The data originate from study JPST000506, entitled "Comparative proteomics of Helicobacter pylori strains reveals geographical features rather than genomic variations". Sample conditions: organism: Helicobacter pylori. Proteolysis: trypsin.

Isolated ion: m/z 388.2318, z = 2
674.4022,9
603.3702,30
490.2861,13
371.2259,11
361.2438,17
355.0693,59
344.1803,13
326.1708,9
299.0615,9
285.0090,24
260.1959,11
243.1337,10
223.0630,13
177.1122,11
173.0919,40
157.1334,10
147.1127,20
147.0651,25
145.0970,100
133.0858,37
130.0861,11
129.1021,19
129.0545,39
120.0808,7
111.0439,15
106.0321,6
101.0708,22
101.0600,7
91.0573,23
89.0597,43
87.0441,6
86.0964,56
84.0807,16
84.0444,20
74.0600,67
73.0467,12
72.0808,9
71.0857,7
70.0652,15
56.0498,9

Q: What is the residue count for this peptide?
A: The peptide is 7 residues long.

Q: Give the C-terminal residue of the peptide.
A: K (lysine).

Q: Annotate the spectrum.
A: {"y1 +K": 147.11, "y2 +L": 260.20, "y3 +T": 361.24, "y4 +E": 490.29, "y5 +L": 603.37, "y6 +A": 674.40, "b2 +TA": 173.09, "y1-H2O": 129.10, "y1-NH3": 130.09, "a1": 74.06, "a2": 145.10, "LE internal": 243.13, "LET-H2O internal": 326.17, "LET internal": 344.18, "E-H2O immonium": 84.04, "K-NH3 immonium": 84.08, "L/I immonium": 86.10}

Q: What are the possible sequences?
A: TALETLK, 0.99